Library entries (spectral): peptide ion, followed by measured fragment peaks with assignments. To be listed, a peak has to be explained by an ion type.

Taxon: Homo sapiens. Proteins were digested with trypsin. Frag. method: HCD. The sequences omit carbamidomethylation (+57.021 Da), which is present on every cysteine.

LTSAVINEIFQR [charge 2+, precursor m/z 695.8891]
120.08 | 11 [Imm-F]; 159.08 | 8 [internal SA]; 175.12 | 20 [y1]; 187.14 | 27 [a2]; 197.13 | 17 [b2-H2O]
215.14 | 28 [b2]; 240.13 | 7 [internal SAV-H2O]; 242.11 | 12 [internal TSA-H2O]; 258.14 | 17 [internal SAV]; 260.12 | 10 [internal TSA]
284.16 | 21 [b3-H2O]; 303.18 | 9 [y2]; 355.20 | 21 [b4-H2O]; 357.18 | 6 [internal INE]; 359.19 | 11 [internal TSAV]
373.21 | 11 [b4]; 433.22 | 6 [y3-NH3]; 450.24 | 22 [y3]; 454.27 | 9 [b5-H2O]; 472.28 | 9 [b5]
563.33 | 22 [y4]; 692.37 | 17 [y5]; 789.39 | 6 [y6-NH3]; 806.41 | 68 [y6]; 919.50 | 100 [y7]
1018.57 | 43 [y8]; 1089.60 | 17 [y9]; 1176.64 | 44 [y10]
Estimated confidence: almost certain, 99%

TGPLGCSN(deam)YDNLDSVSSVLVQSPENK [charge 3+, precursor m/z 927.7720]
187.11 | 10 [internal SV]; 228.14 | 9 [a3]; 256.13 | 32 [b3]; 261.16 | 30 [y2]; 274.14 | 9 [internal SVS]
341.15 | 10 [internal PEN]; 341.22 | 21 [a4]; 369.21 | 21 [b4]; 470.23 | 12 [y4-NH3]; 487.25 | 100 [y4]
556.27 | 10 [y5-H2O]; 557.26 | 9 [y5-NH3]; 574.29 | 83 [y5]; 684.33 | 12 [y6-H2O]; 685.32 | 30 [y6-NH3]
702.34 | 48 [y6]; 801.41 | 84 [y7]; 914.50 | 94 [y8]; 951.39 | 17 [b9]; 1013.57 | 19 [y9]
1066.42 | 17 [b10]; 1100.60 | 23 [y10]; 1180.46 | 25 [b11]; 1187.63 | 49 [y11]; 1293.55 | 14 [b12]
1408.56 | 14 [b13]; 1477.60 | 28 [b14-H2O]
Estimated confidence: highly likely, 95%